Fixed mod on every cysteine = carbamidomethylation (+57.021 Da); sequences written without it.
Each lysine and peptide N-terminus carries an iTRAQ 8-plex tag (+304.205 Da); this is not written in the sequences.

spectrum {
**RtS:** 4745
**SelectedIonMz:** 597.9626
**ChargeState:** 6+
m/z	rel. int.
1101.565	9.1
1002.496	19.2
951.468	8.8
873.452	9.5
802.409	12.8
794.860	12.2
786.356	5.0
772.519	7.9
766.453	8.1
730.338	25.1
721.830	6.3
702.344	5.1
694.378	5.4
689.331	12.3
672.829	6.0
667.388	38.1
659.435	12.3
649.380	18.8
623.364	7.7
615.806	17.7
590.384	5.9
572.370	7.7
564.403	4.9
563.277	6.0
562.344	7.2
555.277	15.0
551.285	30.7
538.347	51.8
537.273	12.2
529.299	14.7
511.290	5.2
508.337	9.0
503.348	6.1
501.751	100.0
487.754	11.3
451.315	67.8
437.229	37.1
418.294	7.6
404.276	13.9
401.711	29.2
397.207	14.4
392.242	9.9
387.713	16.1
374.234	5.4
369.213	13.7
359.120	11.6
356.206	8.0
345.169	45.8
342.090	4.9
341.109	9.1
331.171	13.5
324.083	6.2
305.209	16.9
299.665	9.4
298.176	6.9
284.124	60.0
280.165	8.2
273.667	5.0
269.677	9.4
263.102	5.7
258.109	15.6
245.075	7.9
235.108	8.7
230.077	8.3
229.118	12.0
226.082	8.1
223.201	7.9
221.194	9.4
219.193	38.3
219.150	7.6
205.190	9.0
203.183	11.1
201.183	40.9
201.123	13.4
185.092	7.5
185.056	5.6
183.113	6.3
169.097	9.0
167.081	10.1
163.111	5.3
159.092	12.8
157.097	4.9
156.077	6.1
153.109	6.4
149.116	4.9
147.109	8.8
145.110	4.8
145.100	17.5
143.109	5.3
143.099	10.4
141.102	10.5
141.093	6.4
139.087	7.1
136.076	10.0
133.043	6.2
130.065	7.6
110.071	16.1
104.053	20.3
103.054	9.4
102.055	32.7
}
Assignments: 102.055 [E immonium], 104.053 [M immonium], 110.071 [H immonium], 133.043 [C(cam) immonium], 141.102 [internal PA-CO], 157.097 [internal PS-CO], 167.081 [internal PS-H2O], 169.097 [internal PA], 183.113 [internal SL-H2O], 185.092 [internal PS], 201.123 [internal SL], 229.118 [internal EV], 230.077 [internal ND], 235.108 [internal DF-CO], 245.075 [internal DE], 258.109 [internal AAD], 263.102 [internal DF], 269.677 [y2^2+], 280.165 [internal LPS-H2O], 284.124 [internal PAD], 298.176 [internal LPS], 305.209 [whole tag], 341.109 [internal END-H2O], 345.169 [b3^2+], 359.120 [internal END], 369.213 [internal PSLA], 392.242 [b1], 397.207 [internal PADL], 401.711 [b4^2+], 437.229 [b5^2+], 451.315 [y1], 501.751 [b6^2+], 511.290 [b2-H2O], 529.299 [b2], 538.347 [y2], 551.285 [b7^2+], 555.277 [internal PSLAAD], 615.806 [b8^2+], 649.380 [y3-H2O], 667.388 [y3], 672.829 [b9^2+], 689.331 [b3], 721.830 [b10-NH3^2+], 730.338 [b10^2+], 766.453 [y4], 794.860 [b11^2+], 802.409 [b4], 873.452 [b5], 1002.496 [b6], 1101.565 [b7]
Best match: SHCIAEVENDEMPADLPSLAADFVESK
Probability: 99%
PTMs: only the fixed ones; Calculated mass: 3581.7479 Da; Bonds covered: 15 of 26; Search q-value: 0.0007; Protein match: Albumin (ALB, P02768); Residues: 311-337; Residues the ladder does not order: M12-F23

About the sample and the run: The sample under study is from Homo sapiens. Experimental condition: material: uterosacral ligament connective tissue. Proteins were proteolysed with trypsin. Spectrometer: Q Exactive.